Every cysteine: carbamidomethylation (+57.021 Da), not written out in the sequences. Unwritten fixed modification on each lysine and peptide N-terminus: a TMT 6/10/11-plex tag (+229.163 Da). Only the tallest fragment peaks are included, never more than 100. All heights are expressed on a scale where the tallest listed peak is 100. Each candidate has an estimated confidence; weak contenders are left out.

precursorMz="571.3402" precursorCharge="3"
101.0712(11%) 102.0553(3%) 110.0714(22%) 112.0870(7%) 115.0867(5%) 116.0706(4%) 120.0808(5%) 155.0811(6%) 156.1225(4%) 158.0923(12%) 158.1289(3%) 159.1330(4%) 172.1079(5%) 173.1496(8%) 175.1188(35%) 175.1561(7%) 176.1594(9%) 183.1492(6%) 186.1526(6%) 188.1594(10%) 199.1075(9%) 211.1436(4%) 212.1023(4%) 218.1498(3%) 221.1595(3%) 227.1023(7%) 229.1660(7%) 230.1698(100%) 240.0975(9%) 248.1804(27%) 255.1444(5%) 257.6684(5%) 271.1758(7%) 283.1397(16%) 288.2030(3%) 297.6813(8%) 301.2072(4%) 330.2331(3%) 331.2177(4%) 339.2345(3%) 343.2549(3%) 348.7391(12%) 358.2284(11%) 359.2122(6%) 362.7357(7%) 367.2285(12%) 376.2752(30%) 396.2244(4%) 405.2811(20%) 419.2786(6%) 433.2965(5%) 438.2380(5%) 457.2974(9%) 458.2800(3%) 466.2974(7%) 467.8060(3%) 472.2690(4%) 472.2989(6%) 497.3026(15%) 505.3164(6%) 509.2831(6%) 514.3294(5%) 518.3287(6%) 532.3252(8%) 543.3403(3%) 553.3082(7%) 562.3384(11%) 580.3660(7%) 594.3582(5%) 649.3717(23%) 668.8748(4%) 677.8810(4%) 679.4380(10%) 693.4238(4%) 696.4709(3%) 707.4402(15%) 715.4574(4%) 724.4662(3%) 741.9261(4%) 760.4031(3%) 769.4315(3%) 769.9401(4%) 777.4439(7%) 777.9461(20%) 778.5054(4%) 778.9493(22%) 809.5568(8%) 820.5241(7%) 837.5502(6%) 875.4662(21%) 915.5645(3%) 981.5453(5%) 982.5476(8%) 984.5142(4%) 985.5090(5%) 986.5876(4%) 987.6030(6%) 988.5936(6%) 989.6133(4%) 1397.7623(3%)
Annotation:
| m/z | ion |
|---|---|
| 230.1698 | tag ion |
| 376.2752 | y1+ |
| 649.3717 | y4+ |
| 875.4662 | y6+ |
| 497.3026 | b2-NH3+ |
| 707.4402 | b4-NH3+ |
| 101.0712 | immonium Q |
| 358.2284 | b1+ |
| 562.3384 | y3+ |
| 297.6813 | b3-NH3++ |
| 532.3252 | b7++ |
| 809.5568 | a5+ |
| 820.5241 | b5-NH3+ |
| 362.7357 | b4++ |
| 112.0870 | immonium R-NH3 |
| 505.3164 | y2+ |
| 837.5502 | b5+ |
| 419.2786 | b5++ |
| 438.2380 | y6++ |
| 514.3294 | b2+ |
| 257.6684 | b2++ |
| 594.3582 | b3-NH3+ |
| 668.8748 | b10++ |
| 724.4662 | b4+ |
| 330.2331 | a1+ |
| 760.4031 | y5-H2O+ |
| 102.0553 | immonium E |
| 696.4709 | a4+ |
| 467.8060 | b6++ |
Best candidate: QRPLLPESGEK
Confidence in the match: secure, 99%
Formula: C70[13C]8H132N18[15N]2O22
Calculated mass: 1711.0034 Da
Bonds covered: 9 of 10
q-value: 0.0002
Source protein: Cell division control protein 42 homolog (cdc42l, A0A669E8T3)
Neutral mass: 1710.999 Da
Residues whose order the peaks leave open: P3-L4

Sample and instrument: Sample source (organism): Oreochromis niloticus niloticus. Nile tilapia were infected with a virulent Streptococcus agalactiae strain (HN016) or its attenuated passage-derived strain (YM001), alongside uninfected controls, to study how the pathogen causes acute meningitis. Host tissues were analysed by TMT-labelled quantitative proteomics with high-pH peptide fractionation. The sample: fraction: 10. Proteolysis was carried out with trypsin. Spectra were recorded on Q Exactive using HCD fragmentation.